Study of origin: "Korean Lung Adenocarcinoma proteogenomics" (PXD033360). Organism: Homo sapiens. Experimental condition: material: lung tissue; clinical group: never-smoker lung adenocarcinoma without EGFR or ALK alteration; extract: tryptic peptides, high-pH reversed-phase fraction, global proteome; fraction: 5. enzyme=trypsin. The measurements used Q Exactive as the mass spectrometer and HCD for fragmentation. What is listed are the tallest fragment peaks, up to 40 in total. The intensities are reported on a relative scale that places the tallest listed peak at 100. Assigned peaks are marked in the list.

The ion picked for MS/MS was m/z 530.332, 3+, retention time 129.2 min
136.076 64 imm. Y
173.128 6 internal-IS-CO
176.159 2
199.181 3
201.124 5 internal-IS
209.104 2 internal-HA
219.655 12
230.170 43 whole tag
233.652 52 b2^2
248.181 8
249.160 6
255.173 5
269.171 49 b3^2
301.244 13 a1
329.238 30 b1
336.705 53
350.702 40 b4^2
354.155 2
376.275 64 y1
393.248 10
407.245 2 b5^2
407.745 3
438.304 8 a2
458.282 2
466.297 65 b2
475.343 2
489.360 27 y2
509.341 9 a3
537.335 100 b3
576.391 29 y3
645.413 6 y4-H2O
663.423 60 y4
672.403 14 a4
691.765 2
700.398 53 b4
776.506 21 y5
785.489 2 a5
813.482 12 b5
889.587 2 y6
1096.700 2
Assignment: [TMT6plex]-VHAYIISSLK[TMT6plex]
Certainty: very strong
Mods: a TMT 6/10/11-plex tag on the N-terminus and a TMT 6/10/11-plex tag on K10 | Monoisotopic mass: 1587.9754 Da | Share of listed intensity explained: 88% | Bonds covered: 9 of 9 | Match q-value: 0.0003 | Precursor neutral mass: 1587.974 Da | Stretches of unproven order: none